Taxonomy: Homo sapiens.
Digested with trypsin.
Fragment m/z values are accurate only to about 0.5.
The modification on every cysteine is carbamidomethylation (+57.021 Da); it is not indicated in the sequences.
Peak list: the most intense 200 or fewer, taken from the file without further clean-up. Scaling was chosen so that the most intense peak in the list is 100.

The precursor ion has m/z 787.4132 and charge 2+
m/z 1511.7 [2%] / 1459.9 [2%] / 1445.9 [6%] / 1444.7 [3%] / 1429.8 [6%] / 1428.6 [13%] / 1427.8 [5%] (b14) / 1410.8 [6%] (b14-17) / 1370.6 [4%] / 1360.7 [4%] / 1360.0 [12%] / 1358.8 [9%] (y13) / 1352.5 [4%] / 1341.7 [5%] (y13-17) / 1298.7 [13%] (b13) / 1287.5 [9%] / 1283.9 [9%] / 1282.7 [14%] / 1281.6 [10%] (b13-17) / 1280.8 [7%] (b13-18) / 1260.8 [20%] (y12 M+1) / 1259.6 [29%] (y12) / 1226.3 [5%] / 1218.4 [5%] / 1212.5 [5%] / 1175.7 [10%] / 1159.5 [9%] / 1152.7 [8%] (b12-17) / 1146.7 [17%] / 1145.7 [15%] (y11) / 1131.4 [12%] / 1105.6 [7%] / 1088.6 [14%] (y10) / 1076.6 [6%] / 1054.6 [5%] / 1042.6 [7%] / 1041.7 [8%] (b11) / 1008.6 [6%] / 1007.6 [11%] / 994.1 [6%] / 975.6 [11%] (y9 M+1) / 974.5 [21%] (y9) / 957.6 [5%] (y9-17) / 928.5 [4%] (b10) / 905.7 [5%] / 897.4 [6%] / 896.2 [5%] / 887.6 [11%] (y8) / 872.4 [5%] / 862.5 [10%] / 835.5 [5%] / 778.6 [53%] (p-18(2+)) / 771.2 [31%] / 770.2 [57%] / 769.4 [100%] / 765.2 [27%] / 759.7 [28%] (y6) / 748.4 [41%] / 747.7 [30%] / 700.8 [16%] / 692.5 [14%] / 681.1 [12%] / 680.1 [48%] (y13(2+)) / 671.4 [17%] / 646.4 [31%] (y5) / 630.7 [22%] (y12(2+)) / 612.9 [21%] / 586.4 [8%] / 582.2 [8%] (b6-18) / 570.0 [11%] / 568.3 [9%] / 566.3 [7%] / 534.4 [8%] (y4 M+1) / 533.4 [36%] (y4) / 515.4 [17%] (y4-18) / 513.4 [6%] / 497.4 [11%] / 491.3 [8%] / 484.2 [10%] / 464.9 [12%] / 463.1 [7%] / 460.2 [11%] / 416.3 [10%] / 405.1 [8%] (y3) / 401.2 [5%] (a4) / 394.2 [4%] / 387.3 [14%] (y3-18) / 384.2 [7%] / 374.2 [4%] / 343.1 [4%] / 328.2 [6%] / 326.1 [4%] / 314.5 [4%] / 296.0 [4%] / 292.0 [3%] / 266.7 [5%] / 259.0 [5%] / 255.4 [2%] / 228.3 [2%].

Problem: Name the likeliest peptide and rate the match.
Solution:
- SQVNGNSGALIKEEK - 99%

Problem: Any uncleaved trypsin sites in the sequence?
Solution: 1 (after K12).

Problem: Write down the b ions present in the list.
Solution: b10, b11, b13 and b14.